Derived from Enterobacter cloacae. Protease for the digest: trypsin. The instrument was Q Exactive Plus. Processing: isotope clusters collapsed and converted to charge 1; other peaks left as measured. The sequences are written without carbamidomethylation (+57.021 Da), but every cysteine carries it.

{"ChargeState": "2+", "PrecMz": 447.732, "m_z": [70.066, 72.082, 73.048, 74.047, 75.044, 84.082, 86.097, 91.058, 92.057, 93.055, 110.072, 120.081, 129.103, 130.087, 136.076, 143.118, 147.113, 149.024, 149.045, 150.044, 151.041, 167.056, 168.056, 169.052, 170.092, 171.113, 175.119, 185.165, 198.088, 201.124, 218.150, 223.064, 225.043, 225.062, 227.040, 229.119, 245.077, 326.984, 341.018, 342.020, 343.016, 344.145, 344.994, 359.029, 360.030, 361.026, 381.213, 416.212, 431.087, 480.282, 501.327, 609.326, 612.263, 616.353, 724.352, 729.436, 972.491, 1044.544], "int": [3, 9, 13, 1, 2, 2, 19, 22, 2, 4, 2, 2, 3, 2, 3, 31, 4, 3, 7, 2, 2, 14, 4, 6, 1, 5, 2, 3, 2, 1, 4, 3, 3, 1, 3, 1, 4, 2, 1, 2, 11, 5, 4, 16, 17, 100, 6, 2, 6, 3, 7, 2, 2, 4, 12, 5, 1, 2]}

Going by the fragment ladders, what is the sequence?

The precursor at m/z 447.732 with charge 2+ has a neutral mass of 893.449 Da.

y series, C-terminal residue first, counted from water plus a proton (19.018):
y1 147.113: +128.095 = K
y2 218.150: +71.037 = A
y3 381.213: +163.063 = Y
y4 480.282: +99.069 = V
y5 609.326: +129.044 = E
y6 724.352: +115.026 = D
Spacing between the final y ion and MH+: 170.10 = tentatively A + V, or G + L/I, order unknown

Reading, N- to C-terminus: [170.10 Da]DEVYAK (unresolved stretches are given as masses).

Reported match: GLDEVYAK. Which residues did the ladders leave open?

170.10: GL, 170.106 by calculation
Calculated mass 893.449 Da; observed 893.449 Da.

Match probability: 0.99
Assigned peaks:
y(1)	147.113
y(2)	218.150
y(3)	381.213
y(4)	480.282
y(5)	609.326
y(6)	724.352
b(2)	171.113
y(1)-H2O	129.103
y(1)-NH3	130.087
y(2)-NH3	201.124
a(2)	143.118
DEV internal	344.145
imm. V	72.082
imm. K-NH3	84.082
imm. L/I	86.097
imm. Y	136.076